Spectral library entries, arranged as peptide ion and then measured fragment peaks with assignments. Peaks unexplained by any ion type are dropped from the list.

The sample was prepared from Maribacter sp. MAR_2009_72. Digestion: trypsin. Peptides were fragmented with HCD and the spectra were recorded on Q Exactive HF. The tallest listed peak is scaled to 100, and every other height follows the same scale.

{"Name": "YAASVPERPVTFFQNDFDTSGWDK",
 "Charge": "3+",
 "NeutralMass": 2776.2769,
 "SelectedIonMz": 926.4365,
 "mzs": [207.113, 235.108, 262.141, 306.144, 329.183, 375.166, 383.207, 393.179, 474.237, 505.240, 592.270, 693.320, 808.344, 955.414, 1030.486, 1070.434, 1134.530, 1135.017, 1143.533, 1184.491, 1193.075, 1236.579, 1263.603, 1272.105, 1295.538, 1318.684, 1459.626, 1465.754],
 "intensities": [42, 51, 12, 17, 8, 26, 7, 8, 11, 13, 10, 27, 11, 19, 7, 17, 8, 18, 100, 20, 12, 15, 6, 23, 7, 8, 7, 6],
 "label": ["a2", "b2", "y2", "b3", "internal AASV", "b4-H2O", "internal PER", "b4", "b5-H2O", "y4", "y5", "y6", "y7", "y8", "y17++", "y9", "y19-H2O++", "y19-NH3++", "y19++", "y10", "y20++", "y21++", "y22-NH3++", "y22++", "y11-NH3", "b12", "y12", "b13"]}
Estimated probability: 99%

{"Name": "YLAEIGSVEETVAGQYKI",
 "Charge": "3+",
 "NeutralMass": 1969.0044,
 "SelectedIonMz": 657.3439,
 "mzs": [136.076, 228.134, 249.160, 257.125, 260.197, 277.155, 300.157, 314.171, 348.192, 349.150, 420.186, 423.263, 477.236, 562.328, 590.322, 608.341, 679.378, 716.357, 778.446, 879.500, 1008.535, 1137.578, 1174.555],
 "intensities": [100, 13, 90, 39, 48, 58, 12, 18, 22, 12, 20, 21, 35, 14, 15, 57, 99, 21, 31, 26, 14, 12, 15],
 "label": ["Imm-Y", "internal VAG", "a2", "internal AGQ", "y2", "b2", "internal EIG", "internal LAE", "b3", "internal GQY", "internal AGQY", "y3", "b4", "a5", "b5", "y5", "y6", "b7-H2O", "y7", "y8", "y9", "y10", "b11-H2O"]}
Estimated probability: 99%

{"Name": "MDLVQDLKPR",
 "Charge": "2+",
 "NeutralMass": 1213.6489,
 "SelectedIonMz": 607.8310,
 "mzs": [84.081, 86.097, 104.053, 175.119, 219.080, 228.134, 229.119, 247.074, 272.171, 360.158, 378.721, 400.266, 428.257, 431.232, 459.225, 484.796, 513.350, 542.316, 628.377, 739.410, 756.434, 855.501, 968.594, 1083.616],
 "intensities": [23, 100, 18, 11, 9, 6, 6, 54, 29, 59, 10, 15, 14, 8, 7, 12, 32, 6, 35, 11, 85, 36, 13, 9],
 "label": ["Imm-K-NH3", "Imm-L/I", "Imm-M", "y1", "a2", "internal VQ", "internal DL", "b2", "y2", "b3", "y6++", "y3", "y7++", "a4", "b4", "y8++", "y4", "y9++", "y5", "y6-NH3", "y6", "y7", "y8", "y9"]}
Estimated probability: 99%

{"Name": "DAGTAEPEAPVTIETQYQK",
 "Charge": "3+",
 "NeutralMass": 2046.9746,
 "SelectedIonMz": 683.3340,
 "mzs": [147.113, 159.077, 187.071, 212.103, 230.114, 244.092, 258.145, 275.171, 280.165, 298.140, 298.177, 327.131, 345.141, 398.166, 438.237, 494.262, 527.208, 545.221, 566.298, 595.315, 667.342, 771.316, 778.374, 796.382, 824.341, 842.350, 909.463, 992.507, 1010.514, 1109.588, 1188.629, 1206.643, 1277.669],
 "intensities": [37, 42, 37, 17, 19, 22, 15, 14, 26, 64, 16, 21, 21, 24, 27, 16, 27, 27, 14, 16, 63, 13, 16, 100, 35, 38, 44, 16, 94, 17, 13, 53, 13],
 "label": ["y1", "a2", "b2", "internal AGT-H2O", "internal AGT", "b3", "y2-NH3", "y2", "internal PVT-H2O", "internal AEP", "internal PVT", "b4-H2O", "b4", "b5-H2O", "y3", "internal PEAPV", "b6-H2O", "b6", "y4", "y10-NH3++", "y5", "b8", "y6-H2O", "y6", "b9-H2O", "b9", "y7", "y8-H2O", "y8", "y9", "y10-H2O", "y10", "y11"]}
Estimated probability: 99%